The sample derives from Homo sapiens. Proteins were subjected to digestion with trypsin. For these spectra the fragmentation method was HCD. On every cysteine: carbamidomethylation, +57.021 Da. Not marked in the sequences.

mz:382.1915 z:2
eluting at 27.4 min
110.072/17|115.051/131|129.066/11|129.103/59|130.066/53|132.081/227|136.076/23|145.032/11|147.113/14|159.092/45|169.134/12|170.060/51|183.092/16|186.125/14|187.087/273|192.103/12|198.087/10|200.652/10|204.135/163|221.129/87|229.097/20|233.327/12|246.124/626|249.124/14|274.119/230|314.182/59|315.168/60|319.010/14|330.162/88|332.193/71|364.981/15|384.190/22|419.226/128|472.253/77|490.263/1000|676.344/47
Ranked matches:
- SWASQGK, confident, 99%
PTMs: none
Calculated mass: 762.3661 Da
Precursor error: +3.1 ppm
Explained intensity: 72%
Bond coverage: 6 of 6
Protein: Uncharacterized protein C19orf44 (C19orf44, Q9H6X5)
Location: 415-421
Organism: Homo sapiens
Precursor neutral mass: 762.368 Da
Labelled peaks:
m/z 147.113: y1
m/z 204.135: y2
m/z 332.193: y3
m/z 419.226: y4
m/z 490.263: y5
m/z 676.344: y6
m/z 274.119: b2
m/z 129.103: y1-H2O
m/z 186.125: y2-H2O
m/z 314.182: y3-H2O
m/z 315.168: y3-NH3
m/z 472.253: y5-H2O
m/z 330.162: y6-NH3 2+
m/z 246.124: a2
m/z 159.092: imm(W)